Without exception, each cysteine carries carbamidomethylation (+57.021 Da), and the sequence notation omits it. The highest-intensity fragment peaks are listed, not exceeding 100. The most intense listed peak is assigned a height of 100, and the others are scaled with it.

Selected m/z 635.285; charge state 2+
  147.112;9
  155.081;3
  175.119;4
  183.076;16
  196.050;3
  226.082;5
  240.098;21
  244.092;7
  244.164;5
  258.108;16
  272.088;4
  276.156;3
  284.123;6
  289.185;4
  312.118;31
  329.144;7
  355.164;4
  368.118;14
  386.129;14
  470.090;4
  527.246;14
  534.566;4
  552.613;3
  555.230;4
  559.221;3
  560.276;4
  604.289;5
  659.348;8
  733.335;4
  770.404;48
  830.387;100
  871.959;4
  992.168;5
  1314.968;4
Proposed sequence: (-17.03)-QAEQPEQAEEK
Estimated confidence: confident, 99%
PTMs: cyclisation to pyroglutamate on the N-terminus
Elemental formula: C52H80N14O23
Calculated mass: 1268.5521 Da
Share of listed intensity explained: 57%
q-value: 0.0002
Precursor neutral mass: 1268.555 Da
Order not shown by the fragments: Q1-A2, Q7-E9
Fragment annotation:
- 830.387: y7
- 312.118: b3
- 240.098: internal-EQ-H2O
- 258.108: internal-EQ
- 183.076: b2
- 147.112: y1
- 329.144: internal-AEQ
- 284.123: a3
- 604.289: y5
- 733.335: y6
- 276.156: y2
- 155.081: a2

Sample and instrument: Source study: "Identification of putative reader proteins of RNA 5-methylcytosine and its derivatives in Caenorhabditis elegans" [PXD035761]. The biological source of the sample is Caenorhabditis elegans. Conditions of this sample: material: whole worm lysate, RNA bait pulldown; time: gravid adult; medium: NGM plates with E. coli HB101. Proteolytic enzyme: trypsin. Instrument used: Q Exactive. Peaks come from MaxQuant's processed lists, in which most multiply charged fragments are given as 1+.